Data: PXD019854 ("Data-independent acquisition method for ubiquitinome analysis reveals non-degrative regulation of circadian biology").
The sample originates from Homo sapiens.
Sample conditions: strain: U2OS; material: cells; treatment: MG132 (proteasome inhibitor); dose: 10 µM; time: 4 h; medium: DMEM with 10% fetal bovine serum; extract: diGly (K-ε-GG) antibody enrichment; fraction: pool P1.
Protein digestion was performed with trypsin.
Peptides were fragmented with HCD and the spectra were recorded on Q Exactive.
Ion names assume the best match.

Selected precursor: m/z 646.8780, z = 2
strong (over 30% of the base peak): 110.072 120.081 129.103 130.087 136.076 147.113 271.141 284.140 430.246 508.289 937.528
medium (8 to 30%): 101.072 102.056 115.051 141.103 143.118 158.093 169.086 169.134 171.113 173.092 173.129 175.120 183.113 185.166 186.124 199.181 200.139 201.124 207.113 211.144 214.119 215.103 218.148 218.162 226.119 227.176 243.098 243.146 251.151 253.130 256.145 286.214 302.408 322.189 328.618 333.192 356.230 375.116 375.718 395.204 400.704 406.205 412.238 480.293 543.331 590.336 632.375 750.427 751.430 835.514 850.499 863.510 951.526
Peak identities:
y1	147.113
y2	333.192
y3	430.246
y4	543.331
y6	751.430
y7	850.499
y8	937.528
y9++	590.336
b2	356.230
b6	750.427
b6++	375.718
b7	863.510
y1-H2O	129.103
y1-NH3	130.087
y3-H2O	412.238
a7	835.514
internal AHL	322.189
internal SVAH	395.204
immonium H	110.072
Sequence: LK(gg)SVAHLPWK, 99%
Calculated monoisotopic mass: 1291.7401 Da; Protein: Lipid scramblase CLPTM1L (CLPTM1L, Q96KA5); Position in protein: 458-467; Observed mass: 1291.741 Da; Order not shown by the fragments: A5-H6